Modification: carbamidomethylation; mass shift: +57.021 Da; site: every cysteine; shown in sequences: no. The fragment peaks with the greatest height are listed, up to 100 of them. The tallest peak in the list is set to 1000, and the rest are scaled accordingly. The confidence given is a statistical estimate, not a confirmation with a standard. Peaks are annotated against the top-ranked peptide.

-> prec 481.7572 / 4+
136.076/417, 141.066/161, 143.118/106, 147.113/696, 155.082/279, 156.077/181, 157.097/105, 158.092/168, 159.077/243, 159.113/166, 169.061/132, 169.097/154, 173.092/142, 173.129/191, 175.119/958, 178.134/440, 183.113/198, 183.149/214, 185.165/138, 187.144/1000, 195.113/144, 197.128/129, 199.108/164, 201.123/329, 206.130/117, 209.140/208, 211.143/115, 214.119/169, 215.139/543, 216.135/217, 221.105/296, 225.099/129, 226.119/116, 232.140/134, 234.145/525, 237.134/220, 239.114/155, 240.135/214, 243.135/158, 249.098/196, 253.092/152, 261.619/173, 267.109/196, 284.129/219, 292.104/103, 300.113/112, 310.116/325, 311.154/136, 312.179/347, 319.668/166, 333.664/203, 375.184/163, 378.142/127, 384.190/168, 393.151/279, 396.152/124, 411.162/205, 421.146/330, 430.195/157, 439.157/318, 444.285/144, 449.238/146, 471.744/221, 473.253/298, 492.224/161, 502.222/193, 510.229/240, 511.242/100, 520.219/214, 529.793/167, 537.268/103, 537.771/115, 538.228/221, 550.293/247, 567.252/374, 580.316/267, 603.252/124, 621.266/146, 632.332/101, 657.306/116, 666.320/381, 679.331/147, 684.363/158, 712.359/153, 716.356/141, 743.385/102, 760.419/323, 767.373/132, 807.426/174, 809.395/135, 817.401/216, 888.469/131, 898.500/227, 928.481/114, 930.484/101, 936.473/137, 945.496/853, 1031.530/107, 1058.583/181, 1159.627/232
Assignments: 147.113 = y1, 234.145 = y2, 444.285 = y4, 760.419 = y6, 888.469 = y7, 945.496 = y8, 473.253 = y8 2+, 1058.583 = y9, 529.793 = y9 2+, 1159.627 = y10, 580.316 = y10 2+, 666.320 = b6, 333.664 = b6 2+, 216.135 = y2-H2O, 743.385 = y6-NH3, 211.143 = b2-NH3, 199.108 = b4-NH3 2+, 310.116 = GDH internal, 430.195 = KEGD internal, 439.157 = EGDH internal, 502.222 = GQCR internal
Call: VKEGDHVTIGQCRPISK
Chance of being right: 75%
Close rivals: VKEGDHVTIGQCRPLSK 25%
Neutral mass: 1923.000 Da

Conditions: Digest: trypsin. The technique used to fragment the peptides was HCD.